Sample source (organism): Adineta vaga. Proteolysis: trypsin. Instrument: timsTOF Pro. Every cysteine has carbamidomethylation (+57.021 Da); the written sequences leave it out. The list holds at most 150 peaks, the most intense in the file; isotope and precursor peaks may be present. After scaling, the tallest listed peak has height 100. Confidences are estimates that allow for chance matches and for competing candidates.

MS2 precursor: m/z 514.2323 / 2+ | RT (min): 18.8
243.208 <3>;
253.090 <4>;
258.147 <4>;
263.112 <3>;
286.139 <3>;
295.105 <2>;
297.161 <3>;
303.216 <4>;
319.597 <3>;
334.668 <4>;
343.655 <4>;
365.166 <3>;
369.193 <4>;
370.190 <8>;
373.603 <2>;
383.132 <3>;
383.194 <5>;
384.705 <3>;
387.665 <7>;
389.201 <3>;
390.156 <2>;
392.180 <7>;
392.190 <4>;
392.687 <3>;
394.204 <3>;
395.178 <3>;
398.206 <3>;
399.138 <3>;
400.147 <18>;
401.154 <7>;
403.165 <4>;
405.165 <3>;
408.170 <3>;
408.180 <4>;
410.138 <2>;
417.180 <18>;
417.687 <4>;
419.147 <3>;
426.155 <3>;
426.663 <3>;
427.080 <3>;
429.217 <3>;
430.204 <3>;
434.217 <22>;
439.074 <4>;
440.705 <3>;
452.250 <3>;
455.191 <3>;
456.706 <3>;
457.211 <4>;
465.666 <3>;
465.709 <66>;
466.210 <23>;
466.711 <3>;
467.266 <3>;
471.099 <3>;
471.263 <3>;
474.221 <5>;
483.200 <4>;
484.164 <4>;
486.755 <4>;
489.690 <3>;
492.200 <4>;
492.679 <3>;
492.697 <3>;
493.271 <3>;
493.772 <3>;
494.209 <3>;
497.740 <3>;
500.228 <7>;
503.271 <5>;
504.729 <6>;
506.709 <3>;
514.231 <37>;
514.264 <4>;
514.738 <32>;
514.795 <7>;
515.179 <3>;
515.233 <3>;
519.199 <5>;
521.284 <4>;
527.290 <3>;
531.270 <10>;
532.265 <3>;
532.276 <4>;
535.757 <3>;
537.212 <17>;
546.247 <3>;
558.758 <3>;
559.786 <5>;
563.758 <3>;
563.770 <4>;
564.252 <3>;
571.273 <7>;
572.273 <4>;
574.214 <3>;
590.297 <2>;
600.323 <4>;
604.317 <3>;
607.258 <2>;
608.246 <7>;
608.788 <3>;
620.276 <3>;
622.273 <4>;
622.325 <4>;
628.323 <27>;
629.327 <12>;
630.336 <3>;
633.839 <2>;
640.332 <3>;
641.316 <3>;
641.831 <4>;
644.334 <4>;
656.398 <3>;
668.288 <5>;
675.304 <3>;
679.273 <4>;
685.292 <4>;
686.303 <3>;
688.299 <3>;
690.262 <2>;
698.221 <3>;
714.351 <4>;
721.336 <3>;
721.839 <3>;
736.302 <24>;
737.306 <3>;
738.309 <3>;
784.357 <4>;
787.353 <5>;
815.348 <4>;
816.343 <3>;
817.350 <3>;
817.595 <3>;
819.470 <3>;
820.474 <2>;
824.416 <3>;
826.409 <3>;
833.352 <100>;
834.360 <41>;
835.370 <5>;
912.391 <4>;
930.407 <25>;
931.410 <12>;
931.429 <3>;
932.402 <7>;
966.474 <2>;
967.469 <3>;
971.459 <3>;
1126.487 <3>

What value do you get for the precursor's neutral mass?
From (m/z − 1.00728) × 2 we get 1026.450 Da.

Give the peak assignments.
y3 +HDE 400.147 | y4 +H 537.212 | y5 +A 608.246 | y6 +A 679.273 | y7 +G 736.302 | y8 +P 833.352 | y8²⁺ 417.180 | y9 +P 930.407 | y9²⁺ 465.709 | b7 628.323 | b8²⁺ +H 383.194 | b9²⁺ +D 440.705 | y4-H2O 519.199 | y8-H2O 815.348 | y8-H2O²⁺ 408.180 | y9-H2O 912.391 | y9-H2O²⁺ 456.706 | a7 600.323 | p²⁺ 514.231 | internal-HHD 390.156 | internal-PGAAH 434.217 | internal-PPGAAH 531.270 | internal-PGAAHH 571.273 | y3 isotope 401.154 | y9²⁺ isotope 466.210 | y9²⁺ 2nd isotope 466.711 | p²⁺ isotope 514.738 | internal-PPGAAH isotope 532.276 | internal-PGAAHH isotope 572.273 | b7 isotope 629.327 | b7 2nd isotope 630.336 | y7 isotope 737.306 | y8 isotope 834.360 | y8 2nd isotope 835.370 | y9 isotope 931.410

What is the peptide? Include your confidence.
PPPGAAHHDE
Confidence: secure, 99%
Other candidates: none

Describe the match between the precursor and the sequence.
Calculated m/z 514.2332 implies an error of -1.8 ppm.